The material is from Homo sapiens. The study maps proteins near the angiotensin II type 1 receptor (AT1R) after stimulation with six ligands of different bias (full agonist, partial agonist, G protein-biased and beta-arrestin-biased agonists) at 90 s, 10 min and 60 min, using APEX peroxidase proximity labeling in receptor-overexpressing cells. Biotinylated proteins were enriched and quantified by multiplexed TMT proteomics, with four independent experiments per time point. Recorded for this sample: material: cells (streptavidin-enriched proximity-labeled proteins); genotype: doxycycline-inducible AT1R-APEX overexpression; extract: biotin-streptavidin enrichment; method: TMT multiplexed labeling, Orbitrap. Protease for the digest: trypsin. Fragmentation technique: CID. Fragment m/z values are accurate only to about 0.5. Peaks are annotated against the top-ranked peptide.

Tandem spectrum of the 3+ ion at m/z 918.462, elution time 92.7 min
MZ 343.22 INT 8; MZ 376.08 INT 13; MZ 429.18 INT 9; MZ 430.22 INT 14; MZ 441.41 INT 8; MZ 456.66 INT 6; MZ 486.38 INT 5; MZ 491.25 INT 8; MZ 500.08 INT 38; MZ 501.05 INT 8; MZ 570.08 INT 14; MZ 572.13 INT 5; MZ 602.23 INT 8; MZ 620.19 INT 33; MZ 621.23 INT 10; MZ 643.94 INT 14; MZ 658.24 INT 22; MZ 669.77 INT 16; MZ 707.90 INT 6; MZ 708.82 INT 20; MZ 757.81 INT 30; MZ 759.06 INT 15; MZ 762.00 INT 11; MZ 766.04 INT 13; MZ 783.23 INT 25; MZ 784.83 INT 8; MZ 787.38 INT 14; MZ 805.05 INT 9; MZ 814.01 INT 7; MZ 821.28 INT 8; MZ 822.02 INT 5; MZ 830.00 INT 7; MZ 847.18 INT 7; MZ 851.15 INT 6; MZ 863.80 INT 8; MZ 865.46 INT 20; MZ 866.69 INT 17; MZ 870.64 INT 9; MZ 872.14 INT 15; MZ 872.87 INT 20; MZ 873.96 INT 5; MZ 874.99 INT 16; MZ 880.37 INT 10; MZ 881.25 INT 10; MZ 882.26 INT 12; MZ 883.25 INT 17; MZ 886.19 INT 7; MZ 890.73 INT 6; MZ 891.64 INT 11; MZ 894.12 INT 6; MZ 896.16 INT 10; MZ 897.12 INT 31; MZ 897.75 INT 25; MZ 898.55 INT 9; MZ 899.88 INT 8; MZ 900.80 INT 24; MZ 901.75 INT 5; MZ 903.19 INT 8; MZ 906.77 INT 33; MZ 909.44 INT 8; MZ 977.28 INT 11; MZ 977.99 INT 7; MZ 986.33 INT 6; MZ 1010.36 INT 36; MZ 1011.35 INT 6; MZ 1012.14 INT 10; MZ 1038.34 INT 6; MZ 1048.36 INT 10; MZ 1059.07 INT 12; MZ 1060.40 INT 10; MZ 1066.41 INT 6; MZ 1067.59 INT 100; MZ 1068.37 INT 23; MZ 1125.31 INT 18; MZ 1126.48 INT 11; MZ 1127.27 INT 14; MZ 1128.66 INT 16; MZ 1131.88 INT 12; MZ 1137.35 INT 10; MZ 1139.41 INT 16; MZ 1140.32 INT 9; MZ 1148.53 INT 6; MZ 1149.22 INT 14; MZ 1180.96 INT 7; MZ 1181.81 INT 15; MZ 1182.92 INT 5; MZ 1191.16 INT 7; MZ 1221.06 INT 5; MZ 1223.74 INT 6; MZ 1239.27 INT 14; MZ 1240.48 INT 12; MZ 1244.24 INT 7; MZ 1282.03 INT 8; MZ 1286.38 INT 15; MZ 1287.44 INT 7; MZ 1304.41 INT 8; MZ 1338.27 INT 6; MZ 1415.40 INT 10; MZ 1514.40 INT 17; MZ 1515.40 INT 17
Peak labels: y1 at 376.08, b2 at 429.18, y2 at 491.25, b3 at 500.08, b3 M+1 at 501.05, y3 at 620.19, y3 M+1 at 621.23, b10 2+ at 643.94, y9 2+ at 669.77, b12 2+ at 757.81, y4 at 783.23, y12 2+ or b14 2+ at 872.14, y5 at 897.12, y6 or b8 at 1010.36, b17 2+ at 1067.59, y7 at 1125.31, y7 M+1 at 1126.48, y17 2+ at 1127.27, b18 2+ at 1131.88, b9 at 1139.41, b9 M+1 at 1140.32
Top hit: [+229.1629]-AQAPGNLEEFEVNDLNYEDK[+229.1629]
Reliability: 99%
Intensity explained: 35% | Cleavages seen: 12 of 19 | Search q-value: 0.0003 | Protein: Separin (ESPL1, Q14674) | Organism: Homo sapiens | Measured neutral mass: 2752.364 Da